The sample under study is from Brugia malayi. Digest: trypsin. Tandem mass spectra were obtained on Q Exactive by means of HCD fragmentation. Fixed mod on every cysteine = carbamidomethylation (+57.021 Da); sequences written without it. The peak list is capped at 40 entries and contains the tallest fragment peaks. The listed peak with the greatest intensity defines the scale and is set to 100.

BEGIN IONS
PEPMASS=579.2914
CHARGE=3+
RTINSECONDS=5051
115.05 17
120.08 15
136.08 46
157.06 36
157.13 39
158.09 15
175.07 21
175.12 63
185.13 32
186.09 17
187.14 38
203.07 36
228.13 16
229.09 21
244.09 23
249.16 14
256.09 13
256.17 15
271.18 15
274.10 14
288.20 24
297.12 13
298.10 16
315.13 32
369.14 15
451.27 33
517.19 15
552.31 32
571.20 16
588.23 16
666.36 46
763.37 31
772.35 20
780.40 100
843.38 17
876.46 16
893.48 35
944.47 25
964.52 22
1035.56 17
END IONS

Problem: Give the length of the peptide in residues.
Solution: Its length is 16 residues.

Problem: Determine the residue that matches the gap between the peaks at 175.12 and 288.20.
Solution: The distance between the peaks is 113.08, which fits the residue mass of leucine or isoleucine (L/I), 113.08.

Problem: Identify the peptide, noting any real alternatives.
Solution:
1. SDANEALAALNNTYIR (confidence 99%)

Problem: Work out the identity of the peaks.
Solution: {"136.08": "imm. Y", "157.13": "int. AL-CO", "158.09": "y1-NH3", "175.07": "a2", "175.12": "y1", "185.13": "int. AL", "186.09": "int. AN", "203.07": "b2", "228.13": "int. LN", "229.09": "int. NN", "244.09": "int. NE", "256.09": "b3-H2O", "256.17": "int. ALA", "271.18": "y2-NH3", "274.10": "b3", "288.20": "y2", "297.12": "int. ANE-H2O", "315.13": "int. ANE", "451.27": "y3", "517.19": "b5", "552.31": "y4", "571.20": "b6-NH3", "588.23": "b6", "666.36": "y5", "763.37": "y6-NH3", "772.35": "b8", "780.40": "y6", "843.38": "b9", "876.46": "y7-NH3", "893.48": "y7", "964.52": "y8", "1035.56": "y9"}

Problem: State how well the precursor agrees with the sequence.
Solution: Against the calculated m/z of 579.2918, the error is -0.8 ppm.